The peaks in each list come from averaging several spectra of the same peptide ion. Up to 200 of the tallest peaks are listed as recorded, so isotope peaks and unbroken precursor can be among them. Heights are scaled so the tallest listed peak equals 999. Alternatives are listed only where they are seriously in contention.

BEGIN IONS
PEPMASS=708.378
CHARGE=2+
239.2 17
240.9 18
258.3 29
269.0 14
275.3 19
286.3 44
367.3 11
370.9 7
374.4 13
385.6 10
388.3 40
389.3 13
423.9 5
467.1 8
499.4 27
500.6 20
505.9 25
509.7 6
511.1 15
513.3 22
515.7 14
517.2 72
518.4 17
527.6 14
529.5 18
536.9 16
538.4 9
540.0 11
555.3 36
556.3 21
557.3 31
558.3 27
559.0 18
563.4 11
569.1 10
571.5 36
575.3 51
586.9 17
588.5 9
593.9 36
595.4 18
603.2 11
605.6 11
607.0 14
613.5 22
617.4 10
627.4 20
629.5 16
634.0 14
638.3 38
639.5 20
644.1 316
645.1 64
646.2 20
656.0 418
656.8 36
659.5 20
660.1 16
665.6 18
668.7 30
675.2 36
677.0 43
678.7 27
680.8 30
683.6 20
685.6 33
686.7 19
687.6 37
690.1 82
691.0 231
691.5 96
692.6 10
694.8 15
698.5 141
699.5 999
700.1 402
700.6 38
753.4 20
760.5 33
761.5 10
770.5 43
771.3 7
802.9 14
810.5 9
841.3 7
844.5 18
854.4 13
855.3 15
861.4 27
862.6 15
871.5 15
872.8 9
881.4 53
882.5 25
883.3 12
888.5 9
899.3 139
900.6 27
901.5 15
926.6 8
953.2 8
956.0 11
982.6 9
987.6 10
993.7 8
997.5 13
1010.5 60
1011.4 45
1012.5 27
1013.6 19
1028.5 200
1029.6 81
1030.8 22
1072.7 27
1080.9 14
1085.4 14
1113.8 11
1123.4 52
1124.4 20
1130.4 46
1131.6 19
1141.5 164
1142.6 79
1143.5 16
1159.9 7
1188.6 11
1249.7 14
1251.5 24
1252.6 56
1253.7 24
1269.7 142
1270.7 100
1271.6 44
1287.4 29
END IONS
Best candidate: ERVGLTNEELQK
Confidence: 0.99
Calculated mass: 1414.7416 Da
Bonds covered: 9 of 11
Residues the ladder does not order: V3-L5
Fragment ions:
  388.3 y3
  389.3 y3 M+1
  517.2 y4
  555.3 b5
  638.3 b6-18
  644.1 y11(2+)
  656.0 b6
  699.5 precursor-18(2+)
  700.1 precursor-17(2+)
  770.5 b7
  861.4 y7
  862.6 y7 M+1
  881.4 b8-18
  882.5 b8-18 M+1
  899.3 b8
  1010.5 b9-18
  1028.5 b9
  1029.6 b9 M+1
  1123.4 b10-18
  1130.4 y10
  1131.6 y10 M+1
  1141.5 b10
  1142.6 b10 M+1
  1251.5 b11-18
  1252.6 b11-17
  1253.7 b11-17 M+1
  1269.7 b11
  1270.7 b11 M+1

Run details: The biological material was derived from Escherichia coli. Method used for fragmentation: CID. Fragment tolerance: 0.5 m/z.